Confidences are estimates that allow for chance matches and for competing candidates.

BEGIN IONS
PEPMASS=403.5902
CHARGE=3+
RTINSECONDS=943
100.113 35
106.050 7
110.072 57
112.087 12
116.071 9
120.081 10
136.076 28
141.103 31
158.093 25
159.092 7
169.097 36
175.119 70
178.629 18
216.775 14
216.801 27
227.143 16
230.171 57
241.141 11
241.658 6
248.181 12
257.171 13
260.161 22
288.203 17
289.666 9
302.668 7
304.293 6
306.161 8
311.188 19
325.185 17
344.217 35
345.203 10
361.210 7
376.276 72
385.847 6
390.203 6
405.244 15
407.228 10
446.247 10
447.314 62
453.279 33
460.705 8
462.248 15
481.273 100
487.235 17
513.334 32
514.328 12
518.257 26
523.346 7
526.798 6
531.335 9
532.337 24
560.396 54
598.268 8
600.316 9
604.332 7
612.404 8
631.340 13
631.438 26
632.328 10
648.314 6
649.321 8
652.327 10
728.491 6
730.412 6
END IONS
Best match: [+229.1629]-NHPALAK[+229.1629]
Probability correct: 0.99
Modified residues: a TMT 6/10/11-plex tag on the N-terminus and a TMT 6/10/11-plex tag on K7; Explained intensity: 41%; Bonds covered: 6 of 6; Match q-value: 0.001; Protein: 4-aminobutyrate aminotransferase, mitochondrial (Abat, P50554); Position in protein: 108-114; Protein's organism: Rattus norvegicus
Interpreted peaks:
| m/z | ion |
|---|---|
| 481.27 | b2 |
| 376.28 | y1 |
| 447.31 | y2 |
| 230.17 | cleaved tag |
| 110.07 | immonium H |
| 560.40 | y3 |
| 344.22 | b1 |
| 453.28 | a2 |
| 631.44 | y4 |
| 325.19 | b4++ |
| 241.14 | b2++ |
| 289.67 | b3++ |
| 728.49 | y5 |

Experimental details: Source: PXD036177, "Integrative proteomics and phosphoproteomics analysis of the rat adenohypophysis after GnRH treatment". organism=Rattus norvegicus. Sample details: material: adenohypophysis; multiplexed conditions: negative control and GnRH (gonadorelin) treated. Digestion of the proteins employed trypsin. Instrument: Q Exactive HF, HCD.